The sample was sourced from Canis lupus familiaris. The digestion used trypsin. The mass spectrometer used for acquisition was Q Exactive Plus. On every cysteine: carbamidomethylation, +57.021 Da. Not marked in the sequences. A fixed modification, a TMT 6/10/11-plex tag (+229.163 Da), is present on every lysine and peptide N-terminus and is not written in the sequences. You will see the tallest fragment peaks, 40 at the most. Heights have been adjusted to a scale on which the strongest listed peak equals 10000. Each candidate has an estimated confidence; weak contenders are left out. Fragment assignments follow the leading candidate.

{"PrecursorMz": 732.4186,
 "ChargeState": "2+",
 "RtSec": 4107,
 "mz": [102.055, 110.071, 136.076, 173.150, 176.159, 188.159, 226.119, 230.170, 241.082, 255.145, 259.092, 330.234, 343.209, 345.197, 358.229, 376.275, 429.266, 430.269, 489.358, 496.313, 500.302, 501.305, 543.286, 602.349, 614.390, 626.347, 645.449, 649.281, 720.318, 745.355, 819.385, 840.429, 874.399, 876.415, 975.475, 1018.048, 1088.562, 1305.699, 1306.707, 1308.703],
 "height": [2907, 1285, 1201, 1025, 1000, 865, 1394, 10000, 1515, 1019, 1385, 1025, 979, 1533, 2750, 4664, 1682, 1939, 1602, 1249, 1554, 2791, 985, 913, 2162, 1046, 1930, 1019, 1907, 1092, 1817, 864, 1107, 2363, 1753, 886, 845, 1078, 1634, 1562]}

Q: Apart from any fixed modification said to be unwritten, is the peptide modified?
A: No.

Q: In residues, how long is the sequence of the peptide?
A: 10 residues.

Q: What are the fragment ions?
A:
* 376.28 = y1+ +K
* 489.36 = y2+ +I
* 645.45 = y4+ +GV
* 345.20 = b1+ +D
* 649.28 = b4+ +CGS
* 720.32 = b5+ +A
* 819.39 = b6+ +V
* 876.42 = b7+ +G
* 975.48 = b8+ +V
* 1088.56 = b9+ +I
* 230.17 = intact tag

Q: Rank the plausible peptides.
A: DCGSAVGVIK
ID confidence: 99%
Other contenders: n/a

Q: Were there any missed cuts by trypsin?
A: No missed cleavages.

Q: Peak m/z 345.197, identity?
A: mz=345.197; ion=b1+; description=the first residue (D), charge 1+

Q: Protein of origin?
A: NPC intracellular cholesterol transporter 2 (NPC2, Q28895), residues 26 to 35 (shared; other genes: 2).